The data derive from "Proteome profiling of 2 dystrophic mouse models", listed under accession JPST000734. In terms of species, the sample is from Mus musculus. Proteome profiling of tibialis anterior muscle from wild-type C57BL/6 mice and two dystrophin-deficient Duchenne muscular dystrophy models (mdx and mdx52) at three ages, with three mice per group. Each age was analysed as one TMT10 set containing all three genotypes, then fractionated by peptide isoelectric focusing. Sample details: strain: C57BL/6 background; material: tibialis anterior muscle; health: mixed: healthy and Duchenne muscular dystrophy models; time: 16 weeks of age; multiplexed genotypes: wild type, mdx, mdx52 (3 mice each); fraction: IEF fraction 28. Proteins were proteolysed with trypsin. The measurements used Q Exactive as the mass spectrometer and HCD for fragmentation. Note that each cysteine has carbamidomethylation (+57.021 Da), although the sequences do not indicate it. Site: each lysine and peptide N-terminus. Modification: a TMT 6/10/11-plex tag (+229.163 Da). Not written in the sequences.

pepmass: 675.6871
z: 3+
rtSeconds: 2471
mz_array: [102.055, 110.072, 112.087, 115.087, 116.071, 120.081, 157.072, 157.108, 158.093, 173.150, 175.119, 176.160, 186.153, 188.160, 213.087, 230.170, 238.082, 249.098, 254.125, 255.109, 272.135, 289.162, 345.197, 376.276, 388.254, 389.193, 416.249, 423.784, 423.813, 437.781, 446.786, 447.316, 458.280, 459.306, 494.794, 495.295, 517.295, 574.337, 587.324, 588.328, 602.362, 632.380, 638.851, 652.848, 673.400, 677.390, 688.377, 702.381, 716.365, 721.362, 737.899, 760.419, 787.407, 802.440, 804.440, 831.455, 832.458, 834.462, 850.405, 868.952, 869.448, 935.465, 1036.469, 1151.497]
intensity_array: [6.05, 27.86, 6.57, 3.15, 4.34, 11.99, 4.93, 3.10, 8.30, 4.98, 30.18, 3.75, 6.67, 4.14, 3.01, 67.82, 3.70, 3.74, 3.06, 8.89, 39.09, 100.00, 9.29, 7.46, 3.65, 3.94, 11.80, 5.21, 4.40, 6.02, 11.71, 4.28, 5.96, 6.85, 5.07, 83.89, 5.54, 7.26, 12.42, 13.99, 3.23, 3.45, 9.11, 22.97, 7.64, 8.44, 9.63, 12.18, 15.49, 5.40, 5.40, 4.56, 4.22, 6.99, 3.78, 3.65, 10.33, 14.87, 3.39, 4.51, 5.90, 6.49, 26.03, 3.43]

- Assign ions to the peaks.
  m/z 175.12: y1 +R
m/z 289.16: y2 +N
m/z 721.36: y6
m/z 850.41: y7 +E
m/z 1036.47: y9 +GE
m/z 1151.50: y10 +N(+0.98)
m/z 416.25: b1 +W
m/z 517.30: b2 +T
m/z 437.78: b3^2 +K
m/z 495.30: b4^2 +N(+0.98)
m/z 588.33: b6^2 +GE
m/z 652.85: b7^2 +E
m/z 702.38: b8^2 +V
m/z 737.90: b9^2 +A
m/z 868.95: b11^2 +FD
m/z 157.11: y1-H2O
m/z 158.09: y1-NH3
m/z 272.14: y2-NH3
m/z 388.25: a1
m/z 574.34: int TKN(+0.98)
m/z 102.06: imm(E)
m/z 112.09: imm(R-NH3)
m/z 120.08: imm(F)
m/z 230.17: whole tag
m/z 869.45: b11^2 M+1

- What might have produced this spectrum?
  WTKN(+0.98)GEEVAFDNR
Reliability: 0.99

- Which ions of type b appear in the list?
  b1, b2, b3, b4, b6, b7, b8, b9 and b11.

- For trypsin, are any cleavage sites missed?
  1 skipped, after K3.